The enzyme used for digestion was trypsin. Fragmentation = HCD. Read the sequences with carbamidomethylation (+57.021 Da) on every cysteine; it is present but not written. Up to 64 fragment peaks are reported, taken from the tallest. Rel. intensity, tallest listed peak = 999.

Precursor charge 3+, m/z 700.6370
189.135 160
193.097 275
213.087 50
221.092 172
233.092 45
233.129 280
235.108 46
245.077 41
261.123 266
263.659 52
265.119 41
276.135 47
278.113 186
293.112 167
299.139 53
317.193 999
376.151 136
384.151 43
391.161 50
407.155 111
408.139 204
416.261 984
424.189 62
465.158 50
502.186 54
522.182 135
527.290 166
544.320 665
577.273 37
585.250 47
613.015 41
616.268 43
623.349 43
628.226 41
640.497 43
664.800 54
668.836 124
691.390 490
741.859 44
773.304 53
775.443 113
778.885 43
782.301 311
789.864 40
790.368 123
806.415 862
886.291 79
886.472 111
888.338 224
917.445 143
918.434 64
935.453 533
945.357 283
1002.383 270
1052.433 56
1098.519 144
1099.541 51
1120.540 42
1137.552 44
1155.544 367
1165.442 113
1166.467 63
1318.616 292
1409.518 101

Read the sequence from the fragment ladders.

In neutral form, the 3+ precursor at m/z 700.6370 has a mass of 2098.889 Da.

The y series is read from the C-terminus and starts from water plus a proton (19.018):
y ion 189.135: +170.117 = a gap, perhaps A + V, or G + L/I
y ion 317.193: +128.058 = a gap, perhaps Q, or A + G
y ion 416.261: +99.068 = V
y ion 544.320: +128.059 = Q
y ion 691.390: +147.070 = F
y ion 806.415: +115.025 = D
y ion 935.453: +129.038 = E
y ion 1098.519: +163.066 = Y
y ion 1155.544: +57.025 = G
y ion 1318.616: +163.072 = Y
Last y ion to whole peptide (MH+): 781.28 = an open gap

Take a proton (1.007) as the start and read the b series from the N-terminus:
b ion 278.113: +277.106 = a gap, perhaps N + Y
b ion 407.155: +129.042 = E
b ion 522.182: +115.027 = D
b ion 782.301: +260.119 = a gap, perhaps L/I + M(+15.99), or P + Y
b ion 945.357: +163.056 = Y
b ion 1002.383: +57.026 = G
b ion 1165.442: +163.059 = Y
b ion 1409.518: +244.076 = a gap, perhaps D + E, or M(+15.99) + P

So far the sequence reads <gap 277.106>ED<gap 260.119>YGYEDFQV<gap 128.058><gap 170.117>, with masses in place of the unread parts.

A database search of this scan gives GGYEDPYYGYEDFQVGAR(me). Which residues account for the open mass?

The gap of 277.106 is GGY, calculated 277.106.
The gap of 260.119 is PY, calculated 260.116.
The gap of 128.058 is GA, calculated 128.059.
The gap of 170.117 is R(me), calculated 170.117.
Whole peptide: calculated 2098.891 Da, measured 2098.889.

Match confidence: 99%
Ion assignments:
y1: 189.135
GY-CO internal: 193.097
DP internal: 213.087
GY internal: 221.092
PY-CO internal: 233.129
ED internal: 245.077
PY internal: 261.123
YE-CO internal: 265.119
FQ internal: 276.135
b3: 278.113
YE internal: 293.112
y3: 317.193
DPY internal: 376.151
DFQ internal: 391.161
b4: 407.155
YED internal: 408.139
y4: 416.261
PYY internal: 424.189
GYED internal: 465.158
b5: 522.182
y5-NH3: 527.290
y5: 544.320
y6: 691.390
b7: 782.301
y13^2: 789.864
y7: 806.415
y8-H2O: 917.445
y8-NH3: 918.434
y8: 935.453
b8: 945.357
b9: 1002.383
y9: 1098.519
y10: 1155.544
b10: 1165.442
y11: 1318.616
b12: 1409.518